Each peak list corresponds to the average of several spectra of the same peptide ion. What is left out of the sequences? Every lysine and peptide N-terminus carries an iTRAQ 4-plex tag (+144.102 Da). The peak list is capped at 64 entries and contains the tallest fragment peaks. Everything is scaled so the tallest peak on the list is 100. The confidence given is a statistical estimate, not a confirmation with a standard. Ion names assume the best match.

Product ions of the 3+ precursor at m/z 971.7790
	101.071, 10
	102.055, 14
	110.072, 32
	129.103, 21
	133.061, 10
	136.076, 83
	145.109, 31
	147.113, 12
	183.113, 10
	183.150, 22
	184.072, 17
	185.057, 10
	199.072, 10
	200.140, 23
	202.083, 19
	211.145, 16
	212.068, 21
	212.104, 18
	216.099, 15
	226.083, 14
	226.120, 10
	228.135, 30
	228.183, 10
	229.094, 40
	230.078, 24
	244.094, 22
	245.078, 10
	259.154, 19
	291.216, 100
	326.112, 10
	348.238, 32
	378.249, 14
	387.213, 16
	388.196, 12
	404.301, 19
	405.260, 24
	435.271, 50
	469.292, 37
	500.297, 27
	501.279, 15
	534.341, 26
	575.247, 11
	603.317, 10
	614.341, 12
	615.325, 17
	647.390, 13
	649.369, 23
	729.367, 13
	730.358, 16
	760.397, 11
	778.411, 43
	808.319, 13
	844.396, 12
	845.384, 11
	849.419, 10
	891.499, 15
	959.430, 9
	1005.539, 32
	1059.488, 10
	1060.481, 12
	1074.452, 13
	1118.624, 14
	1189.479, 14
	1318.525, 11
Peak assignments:
ion	m/z
y1	291.216
y2	348.238
y3	435.271
y4	534.341
y5	649.369
y6	778.411
y7	891.499
y8	1005.539
y9	1118.624
b1	259.154
b2	387.213
b3	500.297
b4	614.341
b5	729.367
b6	844.396
y6-H2O	760.397
int. NS-H2O	184.072
int. IN-CO	200.140
int. NS	202.083
int. EN-CO	216.099
int. EN-H2O	226.083
int. IN	228.135
int. NN	229.094
int. ND	230.078
int. EN	244.094
int. DE	245.078
immonium Q	101.071
immonium E	102.055
immonium Y	136.076
cleaved tag	145.109
Candidates, best first:
- NQINDDNDDENNSYINIEDVSGK - very high
PTMs: only the fixed ones
Elemental formula: C113[13C]6H185N33[15N]2O50
Share of listed intensity explained: 61%

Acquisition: The specimen is from Plasmodium falciparum. Fragmented using HCD.